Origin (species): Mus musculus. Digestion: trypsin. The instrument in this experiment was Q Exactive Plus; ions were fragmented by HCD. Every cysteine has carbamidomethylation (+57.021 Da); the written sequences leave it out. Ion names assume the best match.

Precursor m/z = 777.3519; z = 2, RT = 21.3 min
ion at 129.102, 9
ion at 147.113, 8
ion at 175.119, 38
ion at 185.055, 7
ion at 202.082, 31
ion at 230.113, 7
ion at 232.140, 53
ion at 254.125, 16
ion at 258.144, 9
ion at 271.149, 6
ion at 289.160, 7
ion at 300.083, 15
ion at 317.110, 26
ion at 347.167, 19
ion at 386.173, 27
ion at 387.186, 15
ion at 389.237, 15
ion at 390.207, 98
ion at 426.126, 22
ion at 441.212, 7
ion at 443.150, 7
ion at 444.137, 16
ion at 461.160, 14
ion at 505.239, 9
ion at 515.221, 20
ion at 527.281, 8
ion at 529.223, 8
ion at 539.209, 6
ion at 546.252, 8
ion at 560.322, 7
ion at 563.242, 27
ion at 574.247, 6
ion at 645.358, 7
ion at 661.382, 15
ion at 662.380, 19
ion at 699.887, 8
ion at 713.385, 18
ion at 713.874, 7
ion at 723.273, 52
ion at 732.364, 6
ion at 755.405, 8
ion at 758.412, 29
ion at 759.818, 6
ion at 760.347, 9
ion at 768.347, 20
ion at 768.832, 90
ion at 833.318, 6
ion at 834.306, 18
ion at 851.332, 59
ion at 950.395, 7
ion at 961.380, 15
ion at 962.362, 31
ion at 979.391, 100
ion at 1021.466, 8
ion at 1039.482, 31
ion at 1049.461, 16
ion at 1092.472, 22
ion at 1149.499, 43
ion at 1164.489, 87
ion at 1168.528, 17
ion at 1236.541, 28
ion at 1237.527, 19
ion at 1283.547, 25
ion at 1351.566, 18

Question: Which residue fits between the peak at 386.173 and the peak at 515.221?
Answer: gap=129.048; residue=glutamate (E); residue mass=129.043

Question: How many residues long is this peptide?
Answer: Length: 13 residues.

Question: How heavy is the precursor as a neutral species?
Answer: M = (m/z − 1.00728) × 2 = 1552.689 Da.

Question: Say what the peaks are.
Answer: 175.119 is y1 | 390.207 is y3 | 505.239 is y4 | 732.364 is y6 | 1039.482 is y9 | 1168.528 is y10 | 1283.547 is y11 | 271.149 is b2 | 386.173 is b3 | 515.221 is b4 | 950.395 is b8 | 1049.461 is b9 | 1164.489 is b10 | 1021.466 is y9-H2O | 254.125 is b2-NH3 | 768.347 is p-H2O++ | 768.832 is p-NH3++

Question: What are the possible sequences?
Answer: NRDEGSYQVDQSR (prob. 99%)
Probably mixed in: SNDSGIQQCSEDGR/2 at m/z 776.82, with 202.082 is b2 | 232.140 is y2 | 317.110 is b3 | 347.167 is y3 | 461.160 is b5 | 563.242 is y5 | 574.247 is b6 | 723.273 is y6 | 851.332 is y7 | 979.391 is y8 | 1092.472 is y9 | 1149.499 is y10